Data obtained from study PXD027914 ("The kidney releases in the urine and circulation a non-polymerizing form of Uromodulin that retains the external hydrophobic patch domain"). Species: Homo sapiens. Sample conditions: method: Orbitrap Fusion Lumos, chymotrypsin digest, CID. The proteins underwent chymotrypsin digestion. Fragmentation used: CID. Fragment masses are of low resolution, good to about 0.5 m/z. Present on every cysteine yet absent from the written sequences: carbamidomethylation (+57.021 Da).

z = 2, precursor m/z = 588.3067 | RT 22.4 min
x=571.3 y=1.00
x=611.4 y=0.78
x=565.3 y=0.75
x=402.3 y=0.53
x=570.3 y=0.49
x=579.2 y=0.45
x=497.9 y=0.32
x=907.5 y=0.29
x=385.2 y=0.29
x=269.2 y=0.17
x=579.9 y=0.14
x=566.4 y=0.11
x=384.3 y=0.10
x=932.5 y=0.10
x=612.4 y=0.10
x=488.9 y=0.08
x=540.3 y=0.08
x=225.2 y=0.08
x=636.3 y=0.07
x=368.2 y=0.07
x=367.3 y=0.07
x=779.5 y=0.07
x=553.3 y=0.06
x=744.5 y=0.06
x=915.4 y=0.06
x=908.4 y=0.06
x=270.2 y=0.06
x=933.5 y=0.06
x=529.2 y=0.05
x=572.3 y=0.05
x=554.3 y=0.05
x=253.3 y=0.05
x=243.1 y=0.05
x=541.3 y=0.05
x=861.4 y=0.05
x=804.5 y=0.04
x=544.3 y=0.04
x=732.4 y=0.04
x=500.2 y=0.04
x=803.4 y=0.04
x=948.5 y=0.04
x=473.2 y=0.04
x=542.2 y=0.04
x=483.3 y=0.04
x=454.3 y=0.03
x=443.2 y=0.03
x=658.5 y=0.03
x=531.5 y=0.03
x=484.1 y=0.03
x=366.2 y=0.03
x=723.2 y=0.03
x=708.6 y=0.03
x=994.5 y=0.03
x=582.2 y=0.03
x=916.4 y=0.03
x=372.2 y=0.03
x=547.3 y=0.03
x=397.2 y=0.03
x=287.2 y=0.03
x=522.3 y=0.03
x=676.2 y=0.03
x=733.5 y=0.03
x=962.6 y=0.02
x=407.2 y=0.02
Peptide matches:
1) KVSGPAAPAQSY [99%]
Monoisotopic mass: 1174.5982 Da | Matched intensity: 47% | Cleavages seen: 8 of 11 | Taxon: Homo sapiens | Order not shown by the fragments: K1-V2, P5-A6, P8-A9
Peaks accounted for:
* 269.2 = y2
* 397.2 = y3
* 565.3 = y5
* 636.3 = y6
* 804.5 = y8
* 861.4 = y9
* 948.5 = y10
* 372.2 = b4
* 540.3 = b6
* 611.4 = b7
* 779.5 = b9
* 907.5 = b10
* 994.5 = b11
* 497.9 = b11++
* 547.3 = y5-H2O
* 522.3 = b6-H2O
* 488.9 = b11-H2O++
* 287.2 = a3
* 579.2 = prec-H2O++
* 566.4 = y5 isotope
* 612.4 = b7 isotope
* 908.4 = b10 isotope